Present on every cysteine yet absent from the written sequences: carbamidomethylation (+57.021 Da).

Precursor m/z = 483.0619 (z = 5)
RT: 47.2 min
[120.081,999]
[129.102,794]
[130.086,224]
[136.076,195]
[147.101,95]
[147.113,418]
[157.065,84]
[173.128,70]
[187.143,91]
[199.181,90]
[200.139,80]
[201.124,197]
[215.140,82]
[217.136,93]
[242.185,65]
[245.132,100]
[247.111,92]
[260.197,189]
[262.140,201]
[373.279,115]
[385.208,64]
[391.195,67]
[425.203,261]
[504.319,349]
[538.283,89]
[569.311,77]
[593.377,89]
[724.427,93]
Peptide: KIITHPNFNGNTLDNDIMLIK
Certainty: very likely
Competing matches: nothing close
Chemical formula: C107H175N29O32S
Theoretical neutral mass: 2410.2679 Da
Error: +2.2 ppm
Bonds covered: 6 of 20
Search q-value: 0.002
Species: Sus scrofa
Neutral mass: 2410.273 Da
Order not fixed by the main ion series: K1-I2, I3-H5, P6-I17
Ion assignments: 120.081 is immonium F; 129.102 is y1-H2O; 130.086 is y1-NH3; 147.113 is y1; 187.143 is y3 2+; 215.140 is int IT; 217.136 is int IM-CO; 242.185 is b2; 245.132 is int IM; 260.197 is y2; 373.279 is y3; 504.319 is y4; 593.377 is b5

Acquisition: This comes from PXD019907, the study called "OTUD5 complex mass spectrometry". organism=Homo sapiens. Enzymatic digestion was performed using trypsin. Spectra from Q Exactive HF, fragmentation method HCD.